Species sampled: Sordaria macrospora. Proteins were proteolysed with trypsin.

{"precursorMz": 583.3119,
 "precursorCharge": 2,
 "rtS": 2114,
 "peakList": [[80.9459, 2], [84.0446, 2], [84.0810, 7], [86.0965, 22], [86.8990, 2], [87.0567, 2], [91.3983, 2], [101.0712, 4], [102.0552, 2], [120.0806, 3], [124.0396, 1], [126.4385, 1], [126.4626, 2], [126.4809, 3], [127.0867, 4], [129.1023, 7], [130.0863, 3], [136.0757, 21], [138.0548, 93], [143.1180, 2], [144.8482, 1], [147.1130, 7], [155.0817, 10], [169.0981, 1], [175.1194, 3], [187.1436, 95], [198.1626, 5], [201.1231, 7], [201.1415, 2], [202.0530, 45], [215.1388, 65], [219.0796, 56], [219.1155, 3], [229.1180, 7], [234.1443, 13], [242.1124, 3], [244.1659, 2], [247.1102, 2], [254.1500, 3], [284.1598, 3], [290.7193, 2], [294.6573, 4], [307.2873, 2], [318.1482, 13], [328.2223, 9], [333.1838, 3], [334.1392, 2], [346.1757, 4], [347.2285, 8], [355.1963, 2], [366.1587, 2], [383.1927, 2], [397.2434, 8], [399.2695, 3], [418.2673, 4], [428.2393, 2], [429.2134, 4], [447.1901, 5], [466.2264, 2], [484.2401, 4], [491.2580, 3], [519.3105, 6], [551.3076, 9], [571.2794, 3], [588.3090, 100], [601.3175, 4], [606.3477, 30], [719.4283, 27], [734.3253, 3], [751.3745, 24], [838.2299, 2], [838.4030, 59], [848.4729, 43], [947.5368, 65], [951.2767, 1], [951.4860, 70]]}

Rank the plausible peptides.
AM[Oxidation]VEISTALSK
Confidence in the match: near certain, 99%
Could also be: none

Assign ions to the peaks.
immonium E-H2O 84.04, immonium K-NH3 84.08, immonium L/I 86.10, immonium E 102.06, y1-H2O 129.10, y1-NH3 130.09, y1 147.11, b2-CH4SO 155.08, b2 219.08, y2 234.14, b3-CH4SO 254.15, b3 318.15, y3 347.23, b4-CH4SO 383.19, y4 418.27, b4 447.19, y5 519.31, parent-CH4SO^2+ 551.31, y6 606.35, y7 719.43, y8 848.47, y9 947.54
Likely also present: TILSYPASTGR/2 at m/z 583.31, with y1 175.12, b2 215.14, b3 328.22, y5 491.26, y6 588.31, y7 751.37, y8 838.40, y9 951.49